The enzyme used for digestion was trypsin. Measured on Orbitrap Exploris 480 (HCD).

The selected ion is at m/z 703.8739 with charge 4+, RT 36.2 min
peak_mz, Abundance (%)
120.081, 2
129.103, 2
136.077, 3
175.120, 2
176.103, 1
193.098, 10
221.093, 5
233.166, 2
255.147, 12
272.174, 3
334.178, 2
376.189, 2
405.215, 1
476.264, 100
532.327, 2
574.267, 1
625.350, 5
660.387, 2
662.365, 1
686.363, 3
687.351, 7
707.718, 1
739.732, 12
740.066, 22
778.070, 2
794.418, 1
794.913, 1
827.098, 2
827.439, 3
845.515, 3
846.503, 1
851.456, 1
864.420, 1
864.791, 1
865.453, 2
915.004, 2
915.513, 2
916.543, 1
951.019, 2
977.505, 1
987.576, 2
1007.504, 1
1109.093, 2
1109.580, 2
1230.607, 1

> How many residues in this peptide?
A total of 25 residues.

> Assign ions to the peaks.
* 175.120 = y1
* 532.327 = y4
* 660.387 = y5
* 916.543 = y8
* 987.576 = y9
* 794.418 = y14++
* 915.004 = y16++
* 1109.093 = y20++
* 739.732 = y20+++
* 778.070 = y21+++
* 827.098 = y22+++
* 864.791 = y23+++
* 221.093 = b2
* 334.178 = b3
* 193.098 = a2
* 376.189 = int LFD
* 120.081 = imm(F)
* 136.077 = imm(Y)
* 740.066 = y20+++ iso1
* 794.913 = y14++ iso1
* 827.439 = y22+++ iso1
* 915.513 = y16++ iso1

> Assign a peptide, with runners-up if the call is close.
GYLFDPGYAKLNEDLEAAGKQPIFR
Conf.: very likely, 90%

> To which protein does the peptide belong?
Aminotransferase (C3Y92_05375, A0A4P6HHU7, Solidesulfovibrio carbinolicus), residues 328 to 352.

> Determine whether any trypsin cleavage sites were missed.
Missed sites: 2, after K10 and K20.